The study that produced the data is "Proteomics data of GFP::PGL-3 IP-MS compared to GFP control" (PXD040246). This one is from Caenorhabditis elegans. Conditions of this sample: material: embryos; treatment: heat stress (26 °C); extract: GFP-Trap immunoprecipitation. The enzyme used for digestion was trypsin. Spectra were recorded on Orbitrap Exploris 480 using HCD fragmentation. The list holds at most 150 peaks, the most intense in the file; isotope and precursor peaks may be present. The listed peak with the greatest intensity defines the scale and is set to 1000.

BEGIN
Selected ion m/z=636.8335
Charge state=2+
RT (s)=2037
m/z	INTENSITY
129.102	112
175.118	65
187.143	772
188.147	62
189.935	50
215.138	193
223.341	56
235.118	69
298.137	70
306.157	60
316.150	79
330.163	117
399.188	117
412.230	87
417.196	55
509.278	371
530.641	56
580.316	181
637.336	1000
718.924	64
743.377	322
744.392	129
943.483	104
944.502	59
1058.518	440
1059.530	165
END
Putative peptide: SIESIYNKYR [99%]
Modifications: none
Calculated monoisotopic mass: 1271.6510 Da
Error: +1.1 ppm
Intensity explained: 20%
Bond coverage: 5 of 9
Protein: Ankyrin repeat-containing protein F37A4.4 (F37A4.4, P41882)
Protein's organism: Caenorhabditis elegans
Order not fixed by the main ion series: S1-E3, N7-Y9
Peak labels: y(1) (175.118); b(3) (330.163); b(4)-H2O (399.188); b(4) (417.196); y(4) (580.316); y(5) (743.377); y(7) (943.483)